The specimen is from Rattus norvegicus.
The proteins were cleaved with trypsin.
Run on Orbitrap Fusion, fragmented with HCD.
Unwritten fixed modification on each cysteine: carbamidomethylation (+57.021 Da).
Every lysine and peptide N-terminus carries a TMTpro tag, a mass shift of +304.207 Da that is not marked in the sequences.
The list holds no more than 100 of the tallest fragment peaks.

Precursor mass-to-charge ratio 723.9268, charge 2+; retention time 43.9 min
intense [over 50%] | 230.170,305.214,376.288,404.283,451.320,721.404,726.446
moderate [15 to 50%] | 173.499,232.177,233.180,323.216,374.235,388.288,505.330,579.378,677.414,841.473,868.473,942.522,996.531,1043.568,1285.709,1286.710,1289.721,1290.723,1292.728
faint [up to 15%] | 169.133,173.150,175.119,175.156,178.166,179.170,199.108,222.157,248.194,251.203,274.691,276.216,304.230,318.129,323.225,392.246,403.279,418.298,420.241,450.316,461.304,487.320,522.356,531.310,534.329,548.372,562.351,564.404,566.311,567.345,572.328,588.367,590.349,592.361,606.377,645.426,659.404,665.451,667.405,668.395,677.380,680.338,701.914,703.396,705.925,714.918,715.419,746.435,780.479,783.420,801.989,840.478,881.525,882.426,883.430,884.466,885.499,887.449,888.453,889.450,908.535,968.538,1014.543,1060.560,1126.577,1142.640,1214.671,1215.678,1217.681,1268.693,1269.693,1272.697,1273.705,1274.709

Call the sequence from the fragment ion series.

The precursor at m/z 723.9268, charge 2+, has a neutral mass of 1445.839 Da.

Here is the y series, read from the C-terminus and starting from water plus a proton (19.018):
y1 451.320: +432.302 = K(+304.21)
y2 579.378: +128.058 = Q
y3 726.446: +147.068 = F
y4 841.473: +115.027 = D
y5 942.522: +101.049 = T
y6 1043.568: +101.046 = T
Difference between MH+ and the last y ion: 403.28 = V with the terminal +304.21

b ions in order from the N-terminus, measured from a proton (1.007):
b1 404.283: +403.276 = V with the terminal +304.21
b2 505.330: +101.047 = T
b3 606.377: +101.047 = T
b4 721.404: +115.027 = D
b5 868.473: +147.069 = F
b6 996.531: +128.058 = Q
Difference between MH+ less water and the last b ion: 432.30 = K(+304.21)

The peptide VTTDFQK is the match, with a theoretical mass of 1445.838 Da.

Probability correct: 99%
Peak labels: 305.214 is whole tag, 318.129 is TTD internal, 376.288 is a1, 404.283 is b1, 451.320 is y1, 487.320 is b2-H2O, 505.330 is b2, 562.351 is y2-NH3, 579.378 is y2, 588.367 is b3-H2O, 606.377 is b3, 703.396 is b4-H2O, 714.918 is parent-H2O 2+, 715.419 is parent-NH3 2+, 721.404 is b4, 726.446 is y3, 840.478 is a5, 841.473 is y4, 868.473 is b5, 942.522 is y5, 968.538 is a6, 996.531 is b6, 1043.568 is y6